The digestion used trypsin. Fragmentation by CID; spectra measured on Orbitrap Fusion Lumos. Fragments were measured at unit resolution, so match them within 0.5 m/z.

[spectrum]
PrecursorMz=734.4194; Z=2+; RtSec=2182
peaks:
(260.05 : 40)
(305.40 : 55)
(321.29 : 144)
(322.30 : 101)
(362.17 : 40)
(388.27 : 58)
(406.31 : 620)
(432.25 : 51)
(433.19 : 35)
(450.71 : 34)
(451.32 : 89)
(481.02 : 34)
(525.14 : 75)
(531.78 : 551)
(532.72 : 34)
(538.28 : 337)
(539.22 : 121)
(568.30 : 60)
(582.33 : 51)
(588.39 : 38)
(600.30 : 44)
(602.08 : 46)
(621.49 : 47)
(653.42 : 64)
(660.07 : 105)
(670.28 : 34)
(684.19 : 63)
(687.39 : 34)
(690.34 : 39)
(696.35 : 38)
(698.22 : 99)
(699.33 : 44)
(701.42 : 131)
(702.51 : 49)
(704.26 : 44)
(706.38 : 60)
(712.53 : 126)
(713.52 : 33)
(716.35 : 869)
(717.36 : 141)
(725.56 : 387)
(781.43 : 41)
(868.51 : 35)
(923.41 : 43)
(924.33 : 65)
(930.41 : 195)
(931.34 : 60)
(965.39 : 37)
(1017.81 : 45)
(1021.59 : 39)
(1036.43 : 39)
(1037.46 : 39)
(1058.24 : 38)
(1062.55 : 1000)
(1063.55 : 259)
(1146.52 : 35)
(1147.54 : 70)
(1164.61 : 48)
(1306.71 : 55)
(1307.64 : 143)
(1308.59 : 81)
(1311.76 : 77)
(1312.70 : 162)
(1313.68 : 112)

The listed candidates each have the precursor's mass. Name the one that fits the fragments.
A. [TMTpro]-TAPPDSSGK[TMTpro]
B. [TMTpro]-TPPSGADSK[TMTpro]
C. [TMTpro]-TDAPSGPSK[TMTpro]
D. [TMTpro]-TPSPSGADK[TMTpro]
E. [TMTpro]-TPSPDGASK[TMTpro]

Answer: B
Matched b and y ion counts: 5 for A, 13 for B, 7 for C, 8 for D and 10 for E.

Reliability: confident
Fragment ions: {"b1": 406.31, "y1": 451.32, "y8²⁺": 531.78, "y2": 538.28, "y2 M+1": 539.22, "b3-H2O": 582.33, "b3": 600.30, "y3": 653.42, "b4": 687.39, "y4-H2O": 706.38, "p-H2O²⁺": 725.56, "y5": 781.43, "y6": 868.51, "b7": 930.41, "b7 M+1": 931.34, "y7": 965.39, "y8": 1062.55, "y8 M+1": 1063.55}